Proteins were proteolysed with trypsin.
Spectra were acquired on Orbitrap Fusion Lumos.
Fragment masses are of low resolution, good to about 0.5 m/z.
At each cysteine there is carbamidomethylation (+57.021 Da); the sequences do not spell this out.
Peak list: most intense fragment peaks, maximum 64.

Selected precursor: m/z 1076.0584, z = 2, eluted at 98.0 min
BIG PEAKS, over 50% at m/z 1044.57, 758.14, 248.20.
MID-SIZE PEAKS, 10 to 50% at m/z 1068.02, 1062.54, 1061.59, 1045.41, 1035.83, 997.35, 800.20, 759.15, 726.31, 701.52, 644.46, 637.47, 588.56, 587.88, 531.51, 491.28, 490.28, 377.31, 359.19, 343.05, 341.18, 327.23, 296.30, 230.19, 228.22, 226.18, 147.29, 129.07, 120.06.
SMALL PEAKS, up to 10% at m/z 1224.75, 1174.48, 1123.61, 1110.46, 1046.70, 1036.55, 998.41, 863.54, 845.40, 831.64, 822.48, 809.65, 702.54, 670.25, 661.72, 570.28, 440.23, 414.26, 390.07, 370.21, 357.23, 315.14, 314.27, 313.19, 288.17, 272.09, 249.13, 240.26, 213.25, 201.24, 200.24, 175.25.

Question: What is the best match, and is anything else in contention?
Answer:
1. RGEM[Oxidation]QLNTDIINLFLETK	confident

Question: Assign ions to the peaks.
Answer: 120.06 -> imm(F), 147.29 -> y1+, 230.19 -> y2-H2O+, 248.20 -> y2+, 377.31 -> y3+, 490.28 -> b4+ or y4+, 531.51 -> b9++, 587.88 -> b10++, 637.47 -> y5+, 701.52 -> b12++, 758.14 -> b13++, 831.64 -> y14++ or b14++, 845.40 -> b7+, 1044.57 -> b9-NH3+, 1045.41 -> b9-NH3+ 13C, 1061.59 -> b9+, 1062.54 -> b9+ 13C, 1174.48 -> b10+

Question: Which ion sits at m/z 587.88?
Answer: At m/z 587.88: b10++, corresponding to the first 10 residues (RGEMQLNTDI), charge 2+.

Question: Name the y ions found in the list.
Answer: y1, y2, y3 and y5.

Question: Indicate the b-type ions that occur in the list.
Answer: b7, b9, b10, b12 and b13.